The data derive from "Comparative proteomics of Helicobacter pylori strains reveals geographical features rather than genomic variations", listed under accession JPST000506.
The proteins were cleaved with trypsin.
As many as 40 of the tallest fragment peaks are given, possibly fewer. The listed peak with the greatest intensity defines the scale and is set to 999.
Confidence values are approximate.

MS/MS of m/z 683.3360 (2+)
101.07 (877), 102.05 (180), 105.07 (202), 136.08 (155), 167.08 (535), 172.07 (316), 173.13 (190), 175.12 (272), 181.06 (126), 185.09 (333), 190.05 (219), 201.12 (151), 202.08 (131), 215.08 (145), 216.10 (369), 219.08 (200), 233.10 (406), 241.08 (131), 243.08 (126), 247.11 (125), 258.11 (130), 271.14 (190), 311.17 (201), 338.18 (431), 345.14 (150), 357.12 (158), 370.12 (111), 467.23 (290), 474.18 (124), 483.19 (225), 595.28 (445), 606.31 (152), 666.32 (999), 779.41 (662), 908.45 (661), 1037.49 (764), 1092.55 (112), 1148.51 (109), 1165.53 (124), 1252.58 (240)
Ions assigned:
mz,ion
175.12,y1 +R
338.18,y2 +Y
467.23,y3 +E
595.28,y4 +Q
666.32,y5 +A
779.41,y6 +L
908.45,y7 +E
1037.49,y8 +E
1252.58,y10 +SQ
201.12,b2 +IS
311.17,b3-18
173.13,a2
216.10,internal SQ
258.11,internal QE
345.14,internal SQE
474.18,internal SQEE
101.07,Imm-Q
102.05,Imm-E
136.08,Imm-Y
Proposed peptides:
#1 ISQEELAQEYR (0.99)
Molecular formula: C58H92N16O22 | Calculated mass: 1364.6572 Da | Precursor error: +0.2 ppm | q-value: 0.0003 | Observed mass: 1364.657 Da | Order taken from the database: none